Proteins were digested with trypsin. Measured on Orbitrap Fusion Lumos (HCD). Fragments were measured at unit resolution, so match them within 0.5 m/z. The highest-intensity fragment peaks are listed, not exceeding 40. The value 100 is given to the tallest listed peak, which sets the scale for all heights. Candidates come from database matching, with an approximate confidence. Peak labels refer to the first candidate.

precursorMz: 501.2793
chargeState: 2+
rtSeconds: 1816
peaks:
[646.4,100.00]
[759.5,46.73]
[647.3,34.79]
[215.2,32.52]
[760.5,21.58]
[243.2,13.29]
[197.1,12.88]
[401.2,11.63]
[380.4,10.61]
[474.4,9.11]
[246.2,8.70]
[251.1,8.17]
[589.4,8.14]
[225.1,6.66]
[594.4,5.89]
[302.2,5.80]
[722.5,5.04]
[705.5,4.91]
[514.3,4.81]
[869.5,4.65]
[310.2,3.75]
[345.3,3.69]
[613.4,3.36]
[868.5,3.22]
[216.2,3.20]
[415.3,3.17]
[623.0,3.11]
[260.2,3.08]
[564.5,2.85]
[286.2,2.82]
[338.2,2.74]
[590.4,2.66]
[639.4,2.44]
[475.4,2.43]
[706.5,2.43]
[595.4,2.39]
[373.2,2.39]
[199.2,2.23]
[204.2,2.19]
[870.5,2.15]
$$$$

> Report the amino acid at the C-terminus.
Lysine, i.e. K.

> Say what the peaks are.
246.2	y2 +VK
345.3	y3 +V
474.4	y4 +E
589.4	y5 +D
646.4	y6 +G
759.5	y7 +I
380.4	y7 2+
243.2	b2 +EL
225.1	b2-H2O
338.2	b3-H2O
639.4	b6-H2O
215.2	a2
475.4	y4 13C
590.4	y5 13C
647.3	y6 13C
760.5	y7 13C

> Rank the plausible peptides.
ELIGDEVVK, probability 0.99

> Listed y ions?
y2, y3, y4, y5, y6 and y7.

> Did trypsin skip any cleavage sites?
It has none.

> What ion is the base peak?
At m/z 646.4: y6, corresponding to the last 6 residues (GDEVVK), charge 1+.